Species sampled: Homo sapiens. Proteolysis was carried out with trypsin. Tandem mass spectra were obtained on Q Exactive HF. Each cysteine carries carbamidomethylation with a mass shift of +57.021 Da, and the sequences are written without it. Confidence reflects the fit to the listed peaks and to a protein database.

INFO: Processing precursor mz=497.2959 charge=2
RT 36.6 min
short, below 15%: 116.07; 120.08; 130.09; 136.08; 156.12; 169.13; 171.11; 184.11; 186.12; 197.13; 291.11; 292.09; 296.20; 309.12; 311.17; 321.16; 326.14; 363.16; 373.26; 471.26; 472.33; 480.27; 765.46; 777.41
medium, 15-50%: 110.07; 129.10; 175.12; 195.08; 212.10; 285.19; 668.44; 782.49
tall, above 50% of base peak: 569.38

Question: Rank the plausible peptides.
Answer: NPNVPVVVR (confidence 99%)

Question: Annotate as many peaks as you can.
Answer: 175.12 = y1, 373.26 = y3, 472.33 = y4, 569.38 = y5, 285.19 = y5++, 668.44 = y6, 782.49 = y7, 212.10 = b2, 326.14 = b3, 765.46 = y7-NH3, 195.08 = b2-NH3, 309.12 = b3-NH3, 184.11 = a2, 169.13 = VP-CO internal, 197.13 = VP internal, 296.20 = VPV internal, 311.17 = PNV internal

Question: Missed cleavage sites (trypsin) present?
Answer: It has none.